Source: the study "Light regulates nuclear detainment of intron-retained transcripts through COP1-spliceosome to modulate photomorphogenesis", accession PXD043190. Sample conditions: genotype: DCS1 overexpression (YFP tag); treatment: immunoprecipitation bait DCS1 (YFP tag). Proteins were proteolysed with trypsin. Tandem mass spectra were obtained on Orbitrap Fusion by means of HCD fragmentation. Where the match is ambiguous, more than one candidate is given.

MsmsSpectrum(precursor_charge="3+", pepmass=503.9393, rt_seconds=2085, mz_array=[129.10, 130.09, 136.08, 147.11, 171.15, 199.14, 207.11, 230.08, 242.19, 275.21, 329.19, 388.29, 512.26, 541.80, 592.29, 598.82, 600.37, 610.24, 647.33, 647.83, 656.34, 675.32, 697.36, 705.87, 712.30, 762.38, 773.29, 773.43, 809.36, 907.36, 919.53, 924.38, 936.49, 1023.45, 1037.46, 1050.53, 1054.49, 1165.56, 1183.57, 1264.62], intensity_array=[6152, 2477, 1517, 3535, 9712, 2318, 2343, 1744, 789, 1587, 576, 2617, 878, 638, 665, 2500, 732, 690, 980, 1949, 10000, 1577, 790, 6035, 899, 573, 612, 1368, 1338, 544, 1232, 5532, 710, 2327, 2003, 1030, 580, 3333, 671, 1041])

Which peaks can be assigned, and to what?
y1 +K at 147.11, y2 +K at 275.21, y3 +L at 388.29, y5 +PD at 600.37, y7 +YR at 919.53, y8++ +Y at 541.80, y9++ +N at 598.82, y10++ +D at 656.34, y11++ +V at 705.87, b2 +VV at 199.14, y1-H2O at 129.10, y1-NH3 at 130.09, y10-H2O++ at 647.33, y10-NH3++ at 647.83, y11-NH3++ at 697.36, a2 at 171.15, int. DN at 230.08, int. LK at 242.19, imm(Y) at 136.08

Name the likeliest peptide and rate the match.
VVDNYYRPDLKK - confident

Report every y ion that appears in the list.
y1, y2, y3, y5, y7, y8, y9, y10 and y11.

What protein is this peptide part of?
Large ribosomal subunit protein eL28z (RPL28A, O82204), residues 105 to 116; it is shared, with other genes numbering 2.

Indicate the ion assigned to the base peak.
That peak, m/z 656.34, is y10++: the last 10 residues (DNYYRPDLKK), charge 2+.

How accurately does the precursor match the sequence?
The error is -1.8 ppm relative to the theoretical m/z of 503.9402.